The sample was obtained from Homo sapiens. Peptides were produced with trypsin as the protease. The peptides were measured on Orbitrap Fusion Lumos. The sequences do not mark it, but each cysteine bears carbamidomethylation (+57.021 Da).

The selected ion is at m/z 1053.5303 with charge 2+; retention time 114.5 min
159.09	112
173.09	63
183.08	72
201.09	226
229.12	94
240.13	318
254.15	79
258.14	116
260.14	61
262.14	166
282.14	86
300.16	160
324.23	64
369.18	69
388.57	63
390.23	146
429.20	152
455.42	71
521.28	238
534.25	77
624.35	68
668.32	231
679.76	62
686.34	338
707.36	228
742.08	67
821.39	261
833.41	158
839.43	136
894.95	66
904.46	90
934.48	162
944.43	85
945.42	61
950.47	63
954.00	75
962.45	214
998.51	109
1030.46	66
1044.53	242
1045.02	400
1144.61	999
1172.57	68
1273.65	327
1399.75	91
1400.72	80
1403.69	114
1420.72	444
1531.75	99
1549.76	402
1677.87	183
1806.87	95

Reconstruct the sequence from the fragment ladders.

With m/z 1053.5303 and charge 2+, the precursor has a neutral mass of 2105.046 Da.

y ladder (C-terminus first), start = water + proton (19.018):
y2 262.14: +243.12 = maybe D + K, or R + S; order not shown
y3 390.23: +128.09 = K
y4 521.28: +131.05 = M
y5 707.36: +186.08 = W
y6 821.39: +114.03 = N
y7 934.48: +113.09 = L/I
y9 1144.61: +210.13 = maybe L/I + P; order not shown
y10 1273.65: +129.04 = E
y11 1420.72: +147.07 = F
y12 1549.76: +129.04 = E
y13 1677.87: +128.11 = K
Mass difference, last y ion to MH+: 428.18 = residues left unassigned

b ions: N-terminus first, starting mass one proton (1.007):
b2 201.09: +200.08 = maybe A + E; order not shown
b3 300.16: +99.07 = V
b4 429.20: +129.04 = E
b6 686.34: +257.14 = maybe E + K, or R + T; order not shown
b7 833.41: +147.07 = F
b8 962.45: +129.04 = E

Combined: (200.08 Da)VEKEFE(210.13 Da)LNWMK(243.12 Da). These steps give only the mass of each gap. Leu and Ile weigh the same, so both are written L.

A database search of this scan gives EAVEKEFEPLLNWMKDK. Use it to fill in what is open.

200.08 Da is EA, whose residues add up to 200.080.
210.13 Da is PL, whose residues add up to 210.137.
243.12 Da is DK, whose residues add up to 243.122.
The whole peptide comes to 2105.050 Da, against 2105.046 measured.

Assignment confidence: almost certain, 99%
What each peak is: 262.14 is y2 +DK, 390.23 is y3 +K, 521.28 is y4 +M, 707.36 is y5 +W, 821.39 is y6 +N, 934.48 is y7 +L, 1144.61 is y9 +PL, 1273.65 is y10 +E, 1420.72 is y11 +F, 1549.76 is y12 +E, 1677.87 is y13 +K, 839.43 is y13^2+, 201.09 is b2 +EA, 300.16 is b3 +V, 429.20 is b4 +E, 686.34 is b6 +KE, 833.41 is b7 +F, 962.45 is b8 +E, 1172.57 is b10 +PL, 1403.69 is y11-17, 1531.75 is y12-18, 894.95 is y14-18^2+, 183.08 is b2-18, 282.14 is b3-18, 668.32 is b6-18, 944.43 is b8-18, 945.42 is b8-17, 173.09 is a2, 1044.53 is parent-18^2+, 1045.02 is parent-17^2+, 229.12 is int. VE, 240.13 is int. EK-18, 258.14 is int. EK, 260.14 is int. MK, 324.23 is int. PLL, 534.25 is int. EKEF, 624.35 is int. PLLNW, 159.09 is W immonium